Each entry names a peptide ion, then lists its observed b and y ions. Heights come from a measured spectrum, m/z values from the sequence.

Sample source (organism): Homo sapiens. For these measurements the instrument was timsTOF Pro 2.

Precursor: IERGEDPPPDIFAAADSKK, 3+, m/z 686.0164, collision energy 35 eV
[362.240 39] [y3+]
[399.193 55] [b7++]
[447.719 58] [b8++]
[477.267 32] [y4+]
[496.246 61] [b9++]
[548.304 35] [y5+]
[553.759 67] [b10++]
[585.299 23] [b5+]
[619.341 32] [y6+]
[630.335 100] [y12++]
[678.862 42] [y13++]
[690.378 44] [y7+]
[700.326 94] [b6+]
[719.354 52] [b13++]
[754.873 30] [b14++]
[797.379 98] [b7+]
[837.446 35] [y8+]
[950.531 22] [y9+]
[1065.557 48] [y10+]
[1106.511 54] [b10+]
[1162.610 26] [y11+]
[1219.595 53] [b11+]

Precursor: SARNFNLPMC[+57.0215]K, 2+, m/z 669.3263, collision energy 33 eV
[307.143 97] [y2+]
[535.237 55] [y4+]
[648.321 66] [y5+]
[803.416 77] [b7+]
[1023.475 73] [y8+]
[1031.509 100] [b9+]
[1191.540 65] [b10+]

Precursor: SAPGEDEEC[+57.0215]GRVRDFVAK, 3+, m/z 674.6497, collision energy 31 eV
[256.129 85] [b3+]
[464.287 18] [y4+]
[579.314 43] [y5+]
[733.364 55] [y12++]
[790.878 68] [y13++]
[834.483 26] [y7+]
[855.399 50] [y14++]
[883.910 81] [y15++]
[902.900 52] [b16++]
[932.436 100] [y16++]
[938.418 67] [b17++]
[1047.606 30] [y9+]

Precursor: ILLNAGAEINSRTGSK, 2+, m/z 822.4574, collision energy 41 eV
[392.214 58] [y4+]
[454.302 43] [b4+]
[525.340 41] [b5+]
[635.347 49] [y6+]
[653.398 100] [b7+]
[749.390 67] [y7+]
[862.474 72] [y8+]
[895.525 67] [b9+]
[991.517 41] [y9+]
[1062.554 32] [y10+]
[1119.575 73] [y11+]
[1190.612 51] [y12+]
[1304.655 34] [y13+]
[1417.739 5] [y14+]
[1497.802 26] [b15+]

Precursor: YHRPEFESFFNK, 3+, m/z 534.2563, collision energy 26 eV
[301.130 64] [b2+]
[480.222 52] [b7++]
[524.243 35] [y8++]
[554.283 25] [b4+]
[642.325 11] [y5+]
[650.820 100] [y10++]
[719.349 30] [y11++]
[727.828 75] [b11++]

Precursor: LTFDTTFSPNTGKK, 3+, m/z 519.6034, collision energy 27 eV
[215.139 8] [b2+]
[274.164 16] [y5++]
[322.690 18] [y6++]
[332.229 16] [y3+]
[366.206 39] [y7++]
[433.277 19] [y4+]
[439.740 22] [y8++]
[477.234 10] [b4+]
[490.264 13] [y9++]
[540.788 19] [y10++]
[547.320 10] [y5+]
[578.282 15] [b5+]
[598.301 27] [y11++]
[644.373 65] [y6+]
[671.836 100] [y12++]
[679.330 12] [b6+]
[705.849 12] [b13++]
[722.359 31] [y13++]
[731.405 44] [y7+]
[826.398 8] [b7+]
[878.473 32] [y8+]
[913.430 11] [b8+]
[979.521 15] [y9+]
[1080.568 13] [y10+]
[1195.595 11] [y11+]

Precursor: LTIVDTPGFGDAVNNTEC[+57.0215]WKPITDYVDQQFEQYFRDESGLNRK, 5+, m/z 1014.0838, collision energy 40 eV
[215.139 95] [b2+]
[328.223 97] [b3+]
[427.292 85] [b4+]
[542.318 84] [b5+]
[611.320 61] [y10++]
[643.366 100] [b6+]
[674.394 96] [y6+]
[740.419 73] [b7+]
[797.440 10] [b8+]
[821.403 98] [y13++]
[918.464 44] [y8+]
[944.509 81] [b9+]
[958.966 71] [y15++]
[1001.530 60] [b10+]
[1022.995 89] [y16++]
[1130.043 88] [y18++]
[1187.594 9] [b12+]
[1211.575 61] [y19++]
[1265.618 20] [b23++]
[1384.697 9] [y11+]
[1404.663 47] [b25++]
[1661.783 9] [y26++]

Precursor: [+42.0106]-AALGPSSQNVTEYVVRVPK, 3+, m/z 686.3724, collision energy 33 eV
[298.176 33] [b3+]
[355.198 28] [b4+]
[499.335 26] [y4+]
[598.404 32] [y5+]
[697.472 15] [y6+]
[716.401 37] [y12++]
[759.917 26] [y13++]
[803.433 24] [y14++]
[851.960 48] [y15++]
[860.535 27] [y7+]
[880.471 100] [y16++]
[937.013 27] [y17++]
[989.578 14] [y8+]
[1068.532 27] [b11+]
[1090.625 18] [y9+]
[1189.694 24] [y10+]
[1303.737 18] [y11+]

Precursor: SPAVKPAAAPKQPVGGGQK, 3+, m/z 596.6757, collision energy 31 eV
[256.129 73] [b3+]
[321.682 61] [y7++]
[355.198 60] [b4+]
[446.236 29] [y5+]
[498.285 39] [y10++]
[509.806 40] [b11++]
[533.804 50] [y11++]
[545.304 35] [y6+]
[573.835 53] [b12++]
[642.357 100] [y7+]
[653.367 52] [y14++]
[671.896 23] [b14++]
[717.415 68] [y15++]
[722.420 28] [b8+]
[766.949 41] [y16++]
[770.416 23] [y8+]
[793.457 73] [b9+]
[802.468 37] [y17++]
[890.509 4] [b10+]
[898.510 25] [y9+]
[995.563 10] [y10+]
[1018.604 36] [b11+]
[1066.600 19] [y11+]
[1305.727 17] [y14+]

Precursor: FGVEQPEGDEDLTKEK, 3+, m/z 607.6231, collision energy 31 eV
[205.097 45] [b2+]
[276.155 44] [y2+]
[304.166 34] [b3+]
[309.695 32] [y5++]
[404.250 24] [y3+]
[433.208 23] [b4+]
[505.298 27] [y4+]
[517.754 55] [y9++]
[561.267 37] [b5+]
[618.382 24] [y5+]
[630.801 100] [y11++]
[658.320 13] [b6+]
[694.831 38] [y12++]
[733.409 16] [y6+]
[759.352 30] [y13++]
[808.886 27] [y14++]
[837.397 73] [y15++]
[837.878 39] [b15++]
[862.452 19] [y7+]
[959.411 35] [b9+]
[1034.500 23] [y9+]
[1163.543 31] [y10+]
[1203.480 27] [b11+]
[1260.595 20] [y11+]

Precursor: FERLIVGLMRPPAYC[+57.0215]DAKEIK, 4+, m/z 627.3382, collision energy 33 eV
[260.197 41] [y2+]
[294.689 25] [y5++]
[330.197 37] [b5++]
[352.203 46] [y6++]
[389.239 26] [y3+]
[433.219 35] [b3+]
[513.750 36] [y8++]
[517.334 32] [y4+]
[546.303 31] [b4+]
[588.372 22] [y5+]
[597.795 25] [y10++]
[608.355 33] [b10++]
[646.321 40] [y11++]
[656.882 21] [b11++]
[659.388 100] [b5+]
[703.398 28] [y6+]
[705.408 18] [b12++]
[724.372 26] [y12++]
[740.927 60] [b13++]
[758.456 31] [b6+]
[789.892 38] [y13++]
[815.477 32] [b7+]
[822.458 48] [b14++]
[846.434 44] [y14++]
[863.429 33] [y7+]
[874.945 38] [y15++]
[902.473 26] [b15++]
[924.479 22] [y16++]
[928.561 31] [b8+]
[959.987 41] [b16++]
[995.505 25] [b17++]
[1026.492 28] [y8+]
[1037.563 19] [y18++]
[1059.553 35] [b18++]
[1115.614 3] [y19++]

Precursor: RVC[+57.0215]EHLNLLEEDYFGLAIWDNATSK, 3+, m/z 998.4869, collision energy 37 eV
[511.764 100] [b8++]
[568.306 94] [b9++]
[635.299 69] [y6+]
[743.372 83] [y13++]
[754.862 63] [b12++]
[821.379 84] [y7+]
[909.928 57] [b14++]
[1005.500 23] [y9+]
[1030.499 39] [b17++]
[1087.041 74] [b18++]
[1100.034 66] [y19++]
[1175.605 43] [y11+]
[1322.674 36] [y12+]

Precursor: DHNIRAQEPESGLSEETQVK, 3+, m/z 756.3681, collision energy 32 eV
[367.136 31] [b3+]
[475.287 46] [y4+]
[482.733 68] [b8++]
[531.260 39] [b9++]
[539.275 53] [y10++]
[595.781 49] [b10++]
[639.297 53] [b11++]
[652.322 72] [y12++]
[724.350 29] [b13++]
[733.373 41] [y6+]
[767.866 39] [b14++]
[820.405 45] [y7+]
[835.417 37] [b7+]
[894.442 41] [y16++]
[896.908 50] [b16++]
[933.489 41] [y8+]
[947.432 48] [b17++]
[950.984 71] [y17++]
[964.460 41] [b8+]
[990.510 33] [y9+]
[1008.006 100] [y18++]
[1011.462 63] [b18++]
[1077.542 20] [y10+]
[1190.555 18] [b10+]
[1206.585 28] [y11+]
[1303.638 24] [y12+]